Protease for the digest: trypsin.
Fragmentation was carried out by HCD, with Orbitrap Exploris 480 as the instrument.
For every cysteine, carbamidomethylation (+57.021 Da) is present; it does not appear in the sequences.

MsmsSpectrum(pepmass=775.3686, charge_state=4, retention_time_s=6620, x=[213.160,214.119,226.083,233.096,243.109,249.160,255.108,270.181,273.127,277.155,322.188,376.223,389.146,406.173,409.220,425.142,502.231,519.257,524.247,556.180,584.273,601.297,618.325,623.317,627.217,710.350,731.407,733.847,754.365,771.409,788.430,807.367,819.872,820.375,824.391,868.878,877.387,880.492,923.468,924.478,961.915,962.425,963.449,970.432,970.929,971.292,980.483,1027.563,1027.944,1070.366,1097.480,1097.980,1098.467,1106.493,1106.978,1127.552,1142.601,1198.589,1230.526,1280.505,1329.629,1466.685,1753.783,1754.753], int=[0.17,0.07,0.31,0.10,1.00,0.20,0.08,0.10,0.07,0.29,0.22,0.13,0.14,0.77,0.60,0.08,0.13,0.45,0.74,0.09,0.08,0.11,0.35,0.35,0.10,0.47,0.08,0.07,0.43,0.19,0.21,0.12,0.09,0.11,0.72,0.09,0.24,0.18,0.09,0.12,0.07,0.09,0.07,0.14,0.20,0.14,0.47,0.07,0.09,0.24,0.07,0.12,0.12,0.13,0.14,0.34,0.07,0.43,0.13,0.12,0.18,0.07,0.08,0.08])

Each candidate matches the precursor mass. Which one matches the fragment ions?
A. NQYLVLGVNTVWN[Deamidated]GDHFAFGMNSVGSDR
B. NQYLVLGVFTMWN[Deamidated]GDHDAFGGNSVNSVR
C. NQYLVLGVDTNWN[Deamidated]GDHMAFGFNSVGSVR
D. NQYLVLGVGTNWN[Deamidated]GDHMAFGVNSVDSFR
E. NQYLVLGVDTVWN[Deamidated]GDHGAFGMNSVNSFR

D
b and y ions with a match: 7 for A, 7 for B, 7 for C, 22 for D and 9 for E.

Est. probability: 98%
Assigned peaks: 322.188 -> y2+, 409.220 -> y3+, 524.247 -> y4+, 623.317 -> y5+, 710.350 -> y6+, 824.391 -> y7+, 923.468 -> y8+, 980.483 -> y9+, 1127.552 -> y10+, 1198.589 -> y11+, 1329.629 -> y12+, 1466.685 -> y13+, 733.847 -> y13++, 819.872 -> y15++, 877.387 -> y16++, 970.432 -> y17++, 243.109 -> b2+, 406.173 -> b3+, 519.257 -> b4+, 618.325 -> b5+, 731.407 -> b6+, 788.430 -> b7+, 807.367 -> y7-NH3+, 963.449 -> y9-NH3+, 868.878 -> y16-NH3++, 961.915 -> y17-NH3++, 1097.480 -> y20-H2O++, 226.083 -> b2-NH3+, 389.146 -> b3-NH3+, 502.231 -> b4-NH3+, 601.297 -> b5-NH3+, 771.409 -> b7-NH3+, 1027.563 -> b10-H2O+, 213.160 -> int(LV), 214.119 -> int(VN), 249.160 -> int(YL-CO), 270.181 -> int(VLG), 277.155 -> int(YL), 376.223 -> int(YLV), 425.142 -> int(N[Deamidated]GDH), 820.375 -> y15++ 13C, 962.425 -> y17-NH3++ 13C, 970.929 -> y17++ 13C, 1097.980 -> y20-H2O++ 13C